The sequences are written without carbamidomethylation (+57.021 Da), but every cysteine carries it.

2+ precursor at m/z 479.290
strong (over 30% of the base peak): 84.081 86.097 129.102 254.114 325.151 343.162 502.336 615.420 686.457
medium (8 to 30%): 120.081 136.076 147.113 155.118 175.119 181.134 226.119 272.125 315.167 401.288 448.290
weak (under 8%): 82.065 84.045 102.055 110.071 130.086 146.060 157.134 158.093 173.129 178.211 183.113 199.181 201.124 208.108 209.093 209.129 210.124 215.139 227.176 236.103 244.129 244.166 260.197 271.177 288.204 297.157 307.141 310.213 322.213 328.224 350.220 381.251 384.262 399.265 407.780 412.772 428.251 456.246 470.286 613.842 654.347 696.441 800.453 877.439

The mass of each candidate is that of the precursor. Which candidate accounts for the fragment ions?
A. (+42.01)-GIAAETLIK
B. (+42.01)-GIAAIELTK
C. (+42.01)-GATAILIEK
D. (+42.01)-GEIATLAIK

C, which is (+42.01)-GATAILIEK. In terms of matched b and y ions, the counts are 2 for A, 1 for B, 4 for C and 2 for D.

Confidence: 0.90
Explained peaks: 84.05 -> immonium E-H2O, 84.08 -> immonium K-NH3, 86.10 -> immonium L/I, 102.06 -> immonium E, 129.10 -> y1-H2O+, 130.09 -> y1-NH3+, 147.11 -> y1+, 199.18 -> int IL-CO, 227.18 -> int IL, 244.13 -> a3+, 254.11 -> b3-H2O+, 272.13 -> b3+, 315.17 -> a4+, 325.15 -> b4-H2O+, 343.16 -> b4+, 399.27 -> int TAIL, 428.25 -> a5+, 456.25 -> b5+